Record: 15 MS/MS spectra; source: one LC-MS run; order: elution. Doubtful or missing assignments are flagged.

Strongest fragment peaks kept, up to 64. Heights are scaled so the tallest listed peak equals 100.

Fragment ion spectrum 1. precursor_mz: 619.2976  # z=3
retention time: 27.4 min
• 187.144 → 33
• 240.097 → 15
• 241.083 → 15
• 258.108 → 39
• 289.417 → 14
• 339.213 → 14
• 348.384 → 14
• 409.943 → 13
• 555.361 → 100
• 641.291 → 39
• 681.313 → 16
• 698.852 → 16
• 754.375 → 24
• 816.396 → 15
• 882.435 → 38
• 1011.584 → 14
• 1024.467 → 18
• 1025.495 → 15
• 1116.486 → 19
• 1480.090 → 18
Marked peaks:
y2-18	258.11
b5	641.29
b6	754.38
b7	882.44
Peptide: RPEEEIQKQQEGQEQ
Estimated confidence: tentative
Alternatives: none close

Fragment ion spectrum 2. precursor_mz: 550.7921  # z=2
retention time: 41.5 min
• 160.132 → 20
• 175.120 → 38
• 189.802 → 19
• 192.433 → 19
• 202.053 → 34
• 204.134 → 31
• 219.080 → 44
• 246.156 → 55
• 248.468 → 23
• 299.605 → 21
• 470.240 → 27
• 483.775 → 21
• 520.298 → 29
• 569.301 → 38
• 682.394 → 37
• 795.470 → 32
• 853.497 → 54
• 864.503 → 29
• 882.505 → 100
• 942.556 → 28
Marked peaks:
y2	204.13
b2	219.08
y4	470.24
y5	569.30
y6	682.39
y7	795.47
y8-18	864.50
y8	882.51
Peptide: AM(+15.99)SLIVHEGK
Estimated confidence: confident
Alternatives: none close

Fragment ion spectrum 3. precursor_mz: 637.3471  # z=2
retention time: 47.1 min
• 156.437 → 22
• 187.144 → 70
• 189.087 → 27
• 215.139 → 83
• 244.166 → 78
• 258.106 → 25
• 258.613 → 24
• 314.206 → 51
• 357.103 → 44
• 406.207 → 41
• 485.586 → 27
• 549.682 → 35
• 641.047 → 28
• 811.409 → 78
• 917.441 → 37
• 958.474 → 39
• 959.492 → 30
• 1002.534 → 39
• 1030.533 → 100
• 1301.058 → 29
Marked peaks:
y2	244.17
b8	917.44
a9	1002.53
b9	1030.53
Peptide: LYRPSNGELPK
Estimated confidence: tentative
Alternatives: none close

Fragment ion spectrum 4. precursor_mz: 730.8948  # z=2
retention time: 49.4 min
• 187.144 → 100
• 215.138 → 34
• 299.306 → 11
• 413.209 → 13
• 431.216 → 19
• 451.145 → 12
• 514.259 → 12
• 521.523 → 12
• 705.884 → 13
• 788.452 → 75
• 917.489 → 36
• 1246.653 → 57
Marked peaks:
a2	187.14
b2	215.14
b4-18	413.21
b4	431.22
y7	788.45
y8	917.49
y11	1246.65
Peptide: TISEIEPVTTDKK
Estimated confidence: fairly confident
Alternatives: none close

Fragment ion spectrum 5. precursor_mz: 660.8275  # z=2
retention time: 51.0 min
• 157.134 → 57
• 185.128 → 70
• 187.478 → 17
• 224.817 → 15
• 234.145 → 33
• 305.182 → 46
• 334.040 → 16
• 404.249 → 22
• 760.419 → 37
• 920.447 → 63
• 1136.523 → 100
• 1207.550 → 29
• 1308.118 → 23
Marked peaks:
a2	157.13
b2	185.13
y2	234.15
y3	305.18
y4	404.25
y7	760.42
y8	920.45
y10	1136.52
y11	1207.55
Peptide: LASEC(+57.02)ENIVASK
Estimated confidence: confident
Alternatives: none close

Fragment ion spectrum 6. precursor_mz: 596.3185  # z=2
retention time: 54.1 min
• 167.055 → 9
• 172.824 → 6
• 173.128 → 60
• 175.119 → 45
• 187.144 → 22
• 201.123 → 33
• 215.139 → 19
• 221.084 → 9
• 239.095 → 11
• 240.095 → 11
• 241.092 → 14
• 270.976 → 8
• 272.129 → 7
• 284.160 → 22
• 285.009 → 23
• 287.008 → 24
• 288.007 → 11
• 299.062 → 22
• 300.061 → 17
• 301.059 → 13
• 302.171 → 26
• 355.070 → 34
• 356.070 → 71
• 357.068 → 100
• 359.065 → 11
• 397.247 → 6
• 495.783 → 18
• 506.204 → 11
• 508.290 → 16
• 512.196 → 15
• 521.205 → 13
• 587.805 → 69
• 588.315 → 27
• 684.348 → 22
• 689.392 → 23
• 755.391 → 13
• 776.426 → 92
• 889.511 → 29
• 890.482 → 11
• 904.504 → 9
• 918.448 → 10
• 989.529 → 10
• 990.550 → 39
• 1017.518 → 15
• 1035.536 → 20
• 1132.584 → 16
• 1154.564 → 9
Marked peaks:
y1	175.12
y4	508.29
prec-17^2+	587.81
b6	684.35
b7	755.39
y8	904.50
b8	918.45
a9	989.53
b9	1017.52
y9	1035.54
Peptide: RMAPVEAYVR
Estimated confidence: confident
Alternatives: none close

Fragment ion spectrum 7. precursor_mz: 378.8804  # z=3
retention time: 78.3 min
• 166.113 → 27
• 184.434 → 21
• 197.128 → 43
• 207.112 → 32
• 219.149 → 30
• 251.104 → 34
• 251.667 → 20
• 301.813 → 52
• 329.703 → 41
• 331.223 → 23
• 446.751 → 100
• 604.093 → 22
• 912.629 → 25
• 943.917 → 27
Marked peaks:
y2^2+	166.11
y5^2+	329.70
y2	331.22
y7^2+	446.75
Peptide: ELSFLVDRR
Estimated confidence: fairly confident
Alternatives: none close

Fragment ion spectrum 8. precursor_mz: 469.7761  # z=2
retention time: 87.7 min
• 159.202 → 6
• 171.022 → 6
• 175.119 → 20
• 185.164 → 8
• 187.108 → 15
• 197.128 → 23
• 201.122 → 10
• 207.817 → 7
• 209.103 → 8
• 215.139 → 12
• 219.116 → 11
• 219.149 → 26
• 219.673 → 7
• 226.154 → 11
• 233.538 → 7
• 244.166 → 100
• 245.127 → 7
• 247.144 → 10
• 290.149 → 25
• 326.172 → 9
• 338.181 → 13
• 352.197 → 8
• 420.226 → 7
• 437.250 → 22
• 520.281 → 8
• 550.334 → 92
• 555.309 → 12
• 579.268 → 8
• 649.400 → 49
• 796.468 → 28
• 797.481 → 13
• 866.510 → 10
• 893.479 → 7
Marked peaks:
y1	175.12
int(FV-28)	219.15
int(FV)	247.14
b3	290.15
y2	338.18
y3-17	420.23
y3	437.25
y4	550.33
y5	649.40
y6	796.47
Peptide: AAFVIVYR
Estimated confidence: confident
Alternatives: none close

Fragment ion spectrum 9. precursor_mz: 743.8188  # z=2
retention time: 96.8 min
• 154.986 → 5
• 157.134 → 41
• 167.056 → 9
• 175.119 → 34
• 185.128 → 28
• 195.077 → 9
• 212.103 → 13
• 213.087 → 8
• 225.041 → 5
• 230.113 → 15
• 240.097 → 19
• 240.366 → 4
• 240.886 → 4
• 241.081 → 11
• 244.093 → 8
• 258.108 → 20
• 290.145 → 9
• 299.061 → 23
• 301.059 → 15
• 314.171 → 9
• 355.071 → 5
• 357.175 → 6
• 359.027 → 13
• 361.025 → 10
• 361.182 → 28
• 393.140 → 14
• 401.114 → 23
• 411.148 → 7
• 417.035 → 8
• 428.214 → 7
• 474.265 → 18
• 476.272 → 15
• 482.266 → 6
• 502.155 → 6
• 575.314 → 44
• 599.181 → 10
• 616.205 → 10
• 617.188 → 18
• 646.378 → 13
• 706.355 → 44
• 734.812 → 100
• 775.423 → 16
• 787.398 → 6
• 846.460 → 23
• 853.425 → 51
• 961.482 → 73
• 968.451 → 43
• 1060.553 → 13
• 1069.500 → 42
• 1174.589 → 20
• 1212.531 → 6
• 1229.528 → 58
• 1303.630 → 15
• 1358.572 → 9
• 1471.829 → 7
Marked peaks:
int(IA-28)	157.13
y1	175.12
int(IA)	185.13
a2	230.11
b2-18	240.10
b2-17	241.08
b2	258.11
y2	290.15
y3	361.18
b3-17	401.11
y4	474.27
b4-17	502.16
y5	575.31
b5-18	616.21
b5-17	617.19
y6	706.36
prec-18^2+	734.81
y7	853.43
y8	968.45
y9	1069.50
y10	1229.53
y11	1358.57
Peptide: QEC(+57.02)TDFMTIADR
Estimated confidence: confident
Alternatives: none close

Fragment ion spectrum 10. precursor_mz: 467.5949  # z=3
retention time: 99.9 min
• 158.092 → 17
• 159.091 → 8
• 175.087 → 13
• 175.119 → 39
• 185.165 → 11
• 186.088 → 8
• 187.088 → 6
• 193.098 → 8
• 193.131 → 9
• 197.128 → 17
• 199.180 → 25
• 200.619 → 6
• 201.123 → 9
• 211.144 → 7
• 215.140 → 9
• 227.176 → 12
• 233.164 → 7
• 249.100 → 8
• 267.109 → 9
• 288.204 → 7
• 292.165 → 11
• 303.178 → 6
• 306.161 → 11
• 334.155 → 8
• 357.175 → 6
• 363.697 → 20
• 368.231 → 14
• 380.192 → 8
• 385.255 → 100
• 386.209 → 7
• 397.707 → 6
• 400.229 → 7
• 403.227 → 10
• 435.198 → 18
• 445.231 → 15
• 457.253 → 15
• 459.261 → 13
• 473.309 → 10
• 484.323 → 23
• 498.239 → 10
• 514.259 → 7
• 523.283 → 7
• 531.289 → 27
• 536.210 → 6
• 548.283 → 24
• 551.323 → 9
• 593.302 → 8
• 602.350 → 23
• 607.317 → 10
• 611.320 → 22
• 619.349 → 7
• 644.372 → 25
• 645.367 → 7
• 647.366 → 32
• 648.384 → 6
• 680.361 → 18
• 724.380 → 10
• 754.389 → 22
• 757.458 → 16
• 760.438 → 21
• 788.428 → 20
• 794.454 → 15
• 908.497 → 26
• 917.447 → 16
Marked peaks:
y1-17	158.09
y1	175.12
y3^2+	193.13
a2	199.18
b2	227.18
y2	288.20
y3-17	368.23
int(LEH)	380.19
y3	385.26
y4	484.32
y8^2+	523.28
b9-18^2+	548.28
b5	607.32
b6	754.39
y6	794.45
y7	908.50
b7	917.45
Peptide: LLEHNFYVPLR
Estimated confidence: confident
Alternatives: none close

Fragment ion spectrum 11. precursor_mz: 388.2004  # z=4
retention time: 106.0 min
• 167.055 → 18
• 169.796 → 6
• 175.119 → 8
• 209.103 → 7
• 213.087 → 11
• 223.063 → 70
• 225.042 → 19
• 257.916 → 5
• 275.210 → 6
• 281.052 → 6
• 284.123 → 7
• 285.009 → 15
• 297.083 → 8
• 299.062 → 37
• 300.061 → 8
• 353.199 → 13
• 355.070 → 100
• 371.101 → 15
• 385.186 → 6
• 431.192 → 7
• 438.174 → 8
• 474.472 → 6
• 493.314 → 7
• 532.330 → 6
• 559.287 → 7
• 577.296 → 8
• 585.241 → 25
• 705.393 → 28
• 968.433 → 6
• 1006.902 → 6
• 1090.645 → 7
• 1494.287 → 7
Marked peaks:
y2	275.21
b5-18^2+	284.12
y6^2+	353.20
y4	493.31
b5	585.24
y6	705.39
Peptide: FDAHNFIPDAFKK
Estimated confidence: fairly confident
Alternatives: none close

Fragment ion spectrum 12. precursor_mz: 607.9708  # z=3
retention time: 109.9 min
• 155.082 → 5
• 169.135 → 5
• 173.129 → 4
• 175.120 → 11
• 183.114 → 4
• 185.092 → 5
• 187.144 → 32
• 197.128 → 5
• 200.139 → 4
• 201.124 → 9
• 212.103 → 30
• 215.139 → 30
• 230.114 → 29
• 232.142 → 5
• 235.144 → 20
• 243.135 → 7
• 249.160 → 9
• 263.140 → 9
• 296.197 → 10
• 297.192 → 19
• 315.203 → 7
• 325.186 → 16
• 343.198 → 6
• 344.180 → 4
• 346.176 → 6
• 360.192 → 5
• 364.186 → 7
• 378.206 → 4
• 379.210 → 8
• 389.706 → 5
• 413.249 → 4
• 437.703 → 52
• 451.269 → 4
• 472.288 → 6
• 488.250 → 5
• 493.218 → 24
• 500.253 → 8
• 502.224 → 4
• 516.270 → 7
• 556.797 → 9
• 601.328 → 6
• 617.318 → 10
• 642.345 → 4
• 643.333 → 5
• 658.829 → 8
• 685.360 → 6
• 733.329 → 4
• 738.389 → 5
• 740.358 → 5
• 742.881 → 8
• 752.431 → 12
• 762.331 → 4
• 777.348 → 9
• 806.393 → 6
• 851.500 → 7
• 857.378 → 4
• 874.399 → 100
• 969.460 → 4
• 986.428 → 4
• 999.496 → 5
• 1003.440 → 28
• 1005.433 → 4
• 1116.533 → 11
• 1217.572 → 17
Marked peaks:
int(VT-28)	173.13
y1	175.12
int(VT-18)	183.11
int(TL-28)	187.14
int(TL-18)	197.13
int(VT)	201.12
b3-18	212.10
int(TL)	215.14
b3	230.11
y2	232.14
int(YV-28)	235.14
int(LE)	243.14
int(YV)	263.14
a4	315.20
b4-18	325.19
b4	343.20
int(TLE)	344.18
int(YVT-18)	346.18
int(TLY-18)	360.19
int(YVT)	364.19
int(TLY)	378.21
y3	379.21
y7^2+	437.70
b5-18	488.25
y8-18^2+	493.22
y8^2+	502.22
y4	516.27
y5	617.32
y11^2+	658.83
y12^2+	740.36
y6	777.35
y7-17	857.38
y7	874.40
y8-17	986.43
y8	1003.44
y9	1116.53
y10	1217.57
Peptide: GATLYVTLEPC(+57.02)THFGR
Estimated confidence: confident
Alternatives: none close

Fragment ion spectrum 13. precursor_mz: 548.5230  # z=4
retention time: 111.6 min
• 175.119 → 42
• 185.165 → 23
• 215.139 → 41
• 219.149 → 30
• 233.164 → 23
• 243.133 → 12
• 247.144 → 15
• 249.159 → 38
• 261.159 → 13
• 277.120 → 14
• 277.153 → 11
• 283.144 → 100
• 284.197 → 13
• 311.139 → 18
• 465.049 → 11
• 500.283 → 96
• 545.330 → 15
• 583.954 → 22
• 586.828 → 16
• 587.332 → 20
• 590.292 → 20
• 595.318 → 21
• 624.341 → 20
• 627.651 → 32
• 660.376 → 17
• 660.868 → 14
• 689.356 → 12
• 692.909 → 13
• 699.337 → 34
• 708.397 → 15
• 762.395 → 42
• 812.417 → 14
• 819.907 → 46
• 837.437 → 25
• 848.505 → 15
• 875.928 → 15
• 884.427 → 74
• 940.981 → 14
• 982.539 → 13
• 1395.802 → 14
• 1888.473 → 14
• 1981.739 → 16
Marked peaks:
y1	175.12
int(IE-28)	215.14
int(IE)	243.13
int(YI-28)	249.16
int(FE)	277.12
int(YI)	277.15
a2	283.14
b2	311.14
y4	500.28
y10^2+	624.34
y15^3+	627.65
y12^2+	762.40
y13^2+	819.91
y14^2+	884.43
y15^2+	940.98
Peptide: FYIEDFEKAQEYKPIDR
Estimated confidence: fairly confident
Alternatives: none close

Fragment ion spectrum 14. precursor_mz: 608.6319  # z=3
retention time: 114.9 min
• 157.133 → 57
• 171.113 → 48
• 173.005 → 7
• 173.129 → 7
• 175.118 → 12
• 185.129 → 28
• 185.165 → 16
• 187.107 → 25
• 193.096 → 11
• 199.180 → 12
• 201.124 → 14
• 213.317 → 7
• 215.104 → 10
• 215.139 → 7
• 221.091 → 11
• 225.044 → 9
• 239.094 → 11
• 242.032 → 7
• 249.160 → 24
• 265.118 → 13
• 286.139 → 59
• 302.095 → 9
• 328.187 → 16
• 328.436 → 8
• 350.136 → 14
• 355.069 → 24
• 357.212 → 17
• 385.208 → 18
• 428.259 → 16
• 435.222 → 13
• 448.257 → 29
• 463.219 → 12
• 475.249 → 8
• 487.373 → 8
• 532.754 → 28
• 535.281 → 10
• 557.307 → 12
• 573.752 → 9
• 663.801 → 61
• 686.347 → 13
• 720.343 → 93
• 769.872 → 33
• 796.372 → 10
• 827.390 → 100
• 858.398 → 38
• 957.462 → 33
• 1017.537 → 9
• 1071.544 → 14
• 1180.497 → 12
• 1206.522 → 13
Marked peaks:
b2	171.11
int(DV-28)	187.11
int(DV)	215.10
b3	286.14
int(IDV)	328.19
a4	357.21
b4	385.21
y4	448.26
y9^2+	532.75
y11^2+	663.80
y12^2+	720.34
y13^2+	769.87
y14^2+	827.39
Peptide: GIDVIFDDREESPGFK
Estimated confidence: confident
Alternatives: none close

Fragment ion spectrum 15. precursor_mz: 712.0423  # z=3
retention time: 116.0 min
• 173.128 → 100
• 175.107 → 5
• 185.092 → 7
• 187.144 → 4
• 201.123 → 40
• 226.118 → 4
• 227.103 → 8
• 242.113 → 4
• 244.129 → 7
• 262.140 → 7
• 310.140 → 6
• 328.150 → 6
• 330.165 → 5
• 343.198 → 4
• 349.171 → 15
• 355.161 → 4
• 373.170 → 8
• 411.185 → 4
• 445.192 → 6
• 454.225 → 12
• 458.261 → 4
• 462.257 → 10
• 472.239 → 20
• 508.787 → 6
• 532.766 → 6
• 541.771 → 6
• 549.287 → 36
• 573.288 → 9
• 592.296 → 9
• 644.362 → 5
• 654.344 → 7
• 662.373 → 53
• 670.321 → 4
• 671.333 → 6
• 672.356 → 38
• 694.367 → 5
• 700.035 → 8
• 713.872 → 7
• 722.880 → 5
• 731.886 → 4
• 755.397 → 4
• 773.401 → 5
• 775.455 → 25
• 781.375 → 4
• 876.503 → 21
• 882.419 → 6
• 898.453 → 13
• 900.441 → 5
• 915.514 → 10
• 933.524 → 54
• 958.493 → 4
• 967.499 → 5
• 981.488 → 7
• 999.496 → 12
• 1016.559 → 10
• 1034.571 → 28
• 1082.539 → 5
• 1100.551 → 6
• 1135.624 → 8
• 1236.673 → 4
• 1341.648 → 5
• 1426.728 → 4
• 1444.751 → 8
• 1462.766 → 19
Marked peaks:
a2	173.13
b2	201.12
int(PE)	227.10
y2-18	244.13
y2	262.14
int(PET-18)	310.14
int(PET)	328.15
b3	330.17
int(DKV)	343.20
y3	349.17
int(EDK-18)	355.16
int(EDK)	373.17
b4	445.19
y9-18^2+	458.26
y4	462.26
int(EDKV)	472.24
y10-18^2+	508.79
b10-18^2+	541.77
y5	549.29
b5	573.29
b11-18^2+	592.30
y6-18	644.36
b6-18	654.34
y6	662.37
b13-18^2+	671.33
b6	672.36
y14-18^2+	722.88
y14^2+	731.89
y7	775.46
y8	876.50
b8	898.45
y9-18	915.51
y9	933.52
y18-18^2+	958.49
y18^2+	967.50
b9-18	981.49
b9	999.50
y10-18	1016.56
y10	1034.57
b10-18	1082.54
b10	1100.55
y11	1135.62
y12	1236.67
b13-18	1341.65
y14-18	1444.75
y14	1462.77
Peptide: SLEDKVPETTTGTILSLSDK
Estimated confidence: confident
Alternatives: none close

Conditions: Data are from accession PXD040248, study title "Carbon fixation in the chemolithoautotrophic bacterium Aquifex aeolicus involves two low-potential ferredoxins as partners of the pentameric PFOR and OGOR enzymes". The sample originates from Aquifex aeolicus. Cells lysed, total soluble and membrane proteins solubilised in 5% SDS, trypsin digested on S-Trap micro columns; nano-LC C18 (EASY-spray) on Q Exactive Plus, top-10 data-dependent acquisition, Proteome Discoverer/Sequest search. Experimental condition: strain: VF5; material: cells; medium: SME mineral medium with H2/CO2 and thiosulfate; time: late exponential phase; extract: soluble fraction. Peptides were generated by digestion with trypsin. Fragmented by HCD.